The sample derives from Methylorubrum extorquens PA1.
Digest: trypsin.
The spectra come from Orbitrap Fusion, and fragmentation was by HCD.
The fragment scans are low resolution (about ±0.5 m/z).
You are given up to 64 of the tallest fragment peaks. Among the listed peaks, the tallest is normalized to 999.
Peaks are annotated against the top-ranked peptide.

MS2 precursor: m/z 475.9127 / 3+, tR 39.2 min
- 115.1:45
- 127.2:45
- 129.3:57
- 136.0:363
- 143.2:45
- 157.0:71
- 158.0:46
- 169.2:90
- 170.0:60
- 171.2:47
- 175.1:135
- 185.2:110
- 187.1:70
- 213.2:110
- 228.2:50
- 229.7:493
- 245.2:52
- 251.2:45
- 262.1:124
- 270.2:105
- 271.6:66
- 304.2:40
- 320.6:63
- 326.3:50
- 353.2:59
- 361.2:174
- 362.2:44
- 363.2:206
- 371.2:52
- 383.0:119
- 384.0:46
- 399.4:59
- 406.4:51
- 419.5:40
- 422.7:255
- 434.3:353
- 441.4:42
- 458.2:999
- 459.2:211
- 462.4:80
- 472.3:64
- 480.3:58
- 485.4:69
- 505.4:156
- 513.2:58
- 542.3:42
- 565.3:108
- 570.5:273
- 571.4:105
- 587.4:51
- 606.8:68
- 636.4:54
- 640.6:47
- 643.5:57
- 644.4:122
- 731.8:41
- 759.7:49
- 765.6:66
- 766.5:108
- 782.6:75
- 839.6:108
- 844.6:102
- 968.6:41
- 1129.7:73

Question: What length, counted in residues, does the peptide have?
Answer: It contains 13 residues.

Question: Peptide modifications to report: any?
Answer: Negative.

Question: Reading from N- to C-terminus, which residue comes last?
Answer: R, arginine.

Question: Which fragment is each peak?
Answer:
175.1: y1
262.1: y2
361.2: y3
458.2: y4
229.7: y4²⁺
587.4: y5
644.4: y6
513.2: b4
570.5: b5
839.6: b8
968.6: b9
245.2: y2-NH3
362.2: y3 13C
459.2: y4 13C
571.4: b5 13C

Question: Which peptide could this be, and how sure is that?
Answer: WRGLGPDGEPVSR
Confidence in the match: 99%

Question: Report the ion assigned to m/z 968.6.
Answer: The signal at m/z 968.6 is annotated b9: the first 9 residues (WRGLGPDGE), charge 1+.

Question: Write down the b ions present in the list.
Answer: b4, b5, b8 and b9.

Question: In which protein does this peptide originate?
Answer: DNA-directed RNA polymerase subunit beta' (rpoC, A9W8N9), residues 564 to 576.

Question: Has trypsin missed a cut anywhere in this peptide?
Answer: 1, after R2.